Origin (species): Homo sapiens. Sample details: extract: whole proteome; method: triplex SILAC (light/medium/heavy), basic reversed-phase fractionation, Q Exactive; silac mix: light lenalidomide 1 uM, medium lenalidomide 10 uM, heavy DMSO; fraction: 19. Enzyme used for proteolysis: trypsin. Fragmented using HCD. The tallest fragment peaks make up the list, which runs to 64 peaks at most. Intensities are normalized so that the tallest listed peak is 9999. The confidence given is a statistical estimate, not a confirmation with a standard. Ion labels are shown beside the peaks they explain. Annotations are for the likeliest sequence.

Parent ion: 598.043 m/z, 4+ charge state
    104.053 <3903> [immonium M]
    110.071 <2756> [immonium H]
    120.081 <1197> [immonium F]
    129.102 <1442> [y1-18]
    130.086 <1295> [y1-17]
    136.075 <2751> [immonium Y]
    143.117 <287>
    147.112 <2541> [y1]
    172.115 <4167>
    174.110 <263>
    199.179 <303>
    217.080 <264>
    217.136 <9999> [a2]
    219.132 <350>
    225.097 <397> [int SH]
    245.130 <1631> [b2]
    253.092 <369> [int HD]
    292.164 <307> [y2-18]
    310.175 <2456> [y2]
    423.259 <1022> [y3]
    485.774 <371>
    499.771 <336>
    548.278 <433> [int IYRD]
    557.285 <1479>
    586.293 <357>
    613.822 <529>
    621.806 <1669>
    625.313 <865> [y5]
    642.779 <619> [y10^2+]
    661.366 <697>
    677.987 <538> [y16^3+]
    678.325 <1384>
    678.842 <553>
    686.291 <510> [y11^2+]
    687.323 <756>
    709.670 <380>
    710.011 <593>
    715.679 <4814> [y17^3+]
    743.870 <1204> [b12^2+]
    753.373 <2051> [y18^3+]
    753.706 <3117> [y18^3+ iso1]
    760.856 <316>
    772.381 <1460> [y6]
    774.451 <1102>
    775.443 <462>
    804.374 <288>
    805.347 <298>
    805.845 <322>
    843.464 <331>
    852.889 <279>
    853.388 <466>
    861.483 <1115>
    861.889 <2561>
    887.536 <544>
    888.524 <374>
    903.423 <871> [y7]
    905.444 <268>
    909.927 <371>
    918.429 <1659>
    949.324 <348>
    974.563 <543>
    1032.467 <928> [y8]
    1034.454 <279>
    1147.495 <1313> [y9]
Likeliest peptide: MIIYRDLISHDEMFSDIYK
Confidence: 0.99
Runners-up: none
Formula: C108H165N25O32S2
Matched intensity: 66%
Bonds covered: 13 of 18
From protein: Translationally-controlled tumor protein (TPT1, P13693)
Protein positions: 1-19
Species: Homo sapiens
Observed mass: 2388.143 Da